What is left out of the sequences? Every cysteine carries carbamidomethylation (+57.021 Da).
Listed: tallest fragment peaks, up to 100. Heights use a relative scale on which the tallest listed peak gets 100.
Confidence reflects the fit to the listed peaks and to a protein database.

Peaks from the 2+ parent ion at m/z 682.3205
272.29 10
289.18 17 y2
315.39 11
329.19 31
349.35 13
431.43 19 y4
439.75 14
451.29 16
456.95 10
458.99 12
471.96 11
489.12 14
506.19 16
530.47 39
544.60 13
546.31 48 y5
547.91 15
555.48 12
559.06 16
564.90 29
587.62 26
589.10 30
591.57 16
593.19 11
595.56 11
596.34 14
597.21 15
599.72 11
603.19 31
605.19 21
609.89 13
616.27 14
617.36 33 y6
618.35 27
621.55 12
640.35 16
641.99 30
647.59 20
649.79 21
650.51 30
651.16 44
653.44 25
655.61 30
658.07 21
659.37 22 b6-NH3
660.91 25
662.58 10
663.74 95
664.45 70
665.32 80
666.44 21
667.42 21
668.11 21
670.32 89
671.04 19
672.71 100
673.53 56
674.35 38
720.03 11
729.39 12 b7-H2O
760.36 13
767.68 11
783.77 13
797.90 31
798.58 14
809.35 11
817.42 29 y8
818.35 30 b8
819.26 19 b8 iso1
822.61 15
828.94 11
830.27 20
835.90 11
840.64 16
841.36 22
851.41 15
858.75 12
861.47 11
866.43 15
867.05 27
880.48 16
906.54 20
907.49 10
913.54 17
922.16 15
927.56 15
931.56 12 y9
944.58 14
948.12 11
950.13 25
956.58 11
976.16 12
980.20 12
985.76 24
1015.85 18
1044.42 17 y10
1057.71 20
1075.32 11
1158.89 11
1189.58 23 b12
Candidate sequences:
- TAM(+15.99)LNEAADAANR (prob. 99%)
Elemental formula: C53H90N18O22S | Intensity explained: 13% | Protein's organism: Trypanosoma brucei | Residues whose order the peaks leave open: T1-M3, E6-A7

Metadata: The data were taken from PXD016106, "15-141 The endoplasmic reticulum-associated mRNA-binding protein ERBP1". The sample analysed here came from Trypanosoma brucei. Conditions of this sample: material: bloodstream-form cells, affinity-purified protein complexes; extract: tandem affinity purification eluate. Proteolysis: trypsin. Note that the data were acquired on LTQ Orbitrap with CID fragmentation. The fragment scans are low resolution (about ±0.5 m/z).